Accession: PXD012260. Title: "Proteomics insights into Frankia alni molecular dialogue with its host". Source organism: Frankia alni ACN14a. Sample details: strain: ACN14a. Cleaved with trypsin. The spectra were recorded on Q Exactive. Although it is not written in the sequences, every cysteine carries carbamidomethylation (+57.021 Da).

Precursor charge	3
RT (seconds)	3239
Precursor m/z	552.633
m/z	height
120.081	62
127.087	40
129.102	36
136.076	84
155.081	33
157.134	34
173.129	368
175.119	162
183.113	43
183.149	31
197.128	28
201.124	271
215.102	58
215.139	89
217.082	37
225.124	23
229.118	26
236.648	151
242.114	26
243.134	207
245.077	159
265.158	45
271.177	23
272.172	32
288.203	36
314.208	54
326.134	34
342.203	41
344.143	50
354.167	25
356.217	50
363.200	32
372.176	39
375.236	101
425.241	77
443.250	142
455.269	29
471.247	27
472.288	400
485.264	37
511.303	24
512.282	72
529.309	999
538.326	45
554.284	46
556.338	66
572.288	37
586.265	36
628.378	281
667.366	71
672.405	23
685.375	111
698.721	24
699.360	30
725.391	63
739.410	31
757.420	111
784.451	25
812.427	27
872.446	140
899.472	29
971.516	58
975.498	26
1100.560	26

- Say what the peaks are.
  127.09 → int. GP-CO
155.08 → int. GP
173.13 → a2+
175.12 → y1+
183.11 → b2-H2O+
201.12 → b2+
215.10 → int. VD
215.14 → int. IE-CO
217.08 → int. DE-CO
225.12 → int. IE-H2O
229.12 → int. EV
236.65 → y4++
242.11 → int. GPS
243.13 → int. IE
245.08 → int. DE
265.16 → y5++
271.18 → y2-NH3+
288.20 → y2+
314.21 → b3+
326.13 → int. EVD-H2O
342.20 → int. VIE
344.14 → int. EVD
354.17 → int. ELE-H2O
356.22 → int. IEL
372.18 → int. ELE
375.24 → y3+
425.24 → b4-H2O+
443.25 → b4+
471.25 → int. ELEV
472.29 → y4+
485.26 → int. IELE
511.30 → y5-H2O+
512.28 → y5-NH3+
529.31 → y5+
538.33 → b5-H2O+
556.34 → b5+
628.38 → y6+
667.37 → b6-H2O+
685.38 → b6+
739.41 → y7-H2O+
757.42 → y7+
784.45 → b7+
872.45 → y8+
899.47 → b8+
971.52 → y9+
1100.56 → y10+

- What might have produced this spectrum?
  TVIELEVDEVGPSLR - very high, 99%